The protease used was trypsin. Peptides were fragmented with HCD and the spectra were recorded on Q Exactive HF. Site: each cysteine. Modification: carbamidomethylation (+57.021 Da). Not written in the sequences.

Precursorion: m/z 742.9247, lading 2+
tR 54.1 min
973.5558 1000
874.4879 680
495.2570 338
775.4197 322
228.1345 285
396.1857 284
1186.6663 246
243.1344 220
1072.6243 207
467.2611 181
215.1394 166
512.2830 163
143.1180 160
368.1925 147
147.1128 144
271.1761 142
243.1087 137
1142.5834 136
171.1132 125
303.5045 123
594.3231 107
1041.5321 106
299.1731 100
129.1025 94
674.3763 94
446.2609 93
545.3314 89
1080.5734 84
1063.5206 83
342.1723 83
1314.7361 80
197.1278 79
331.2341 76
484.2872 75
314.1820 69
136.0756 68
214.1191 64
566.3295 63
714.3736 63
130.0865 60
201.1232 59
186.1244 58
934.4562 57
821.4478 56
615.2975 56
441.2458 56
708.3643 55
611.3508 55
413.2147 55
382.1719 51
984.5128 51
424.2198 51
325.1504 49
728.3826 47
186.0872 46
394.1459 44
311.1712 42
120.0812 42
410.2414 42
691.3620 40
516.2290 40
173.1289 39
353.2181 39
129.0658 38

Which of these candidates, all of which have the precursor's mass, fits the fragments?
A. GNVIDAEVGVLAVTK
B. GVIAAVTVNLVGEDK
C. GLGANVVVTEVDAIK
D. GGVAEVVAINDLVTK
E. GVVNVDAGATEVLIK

Choice C, GLGANVVVTEVDAIK.

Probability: 99%
Matched peaks: 147.1128 is y1, 331.2341 is y3, 446.2609 is y4, 545.3314 is y5, 674.3763 is y6, 775.4197 is y7, 874.4879 is y8, 973.5558 is y9, 1072.6243 is y10, 1186.6663 is y11, 1314.7361 is y13, 171.1132 is b2, 228.1345 is b3, 299.1731 is b4, 413.2147 is b5, 512.2830 is b6, 611.3508 is b7, 129.1025 is y1-H2O, 130.0865 is y1-NH3, 396.1857 is b5-NH3, 495.2570 is b6-NH3, 594.3231 is b7-NH3, 143.1180 is a2, 271.1761 is a4, 484.2872 is a6, 129.0658 is internal GA, 173.1289 is internal VT-CO, 186.0872 is internal AN, 186.1244 is internal NV-CO, 201.1232 is internal VT, 214.1191 is internal NV, 243.1087 is internal GAN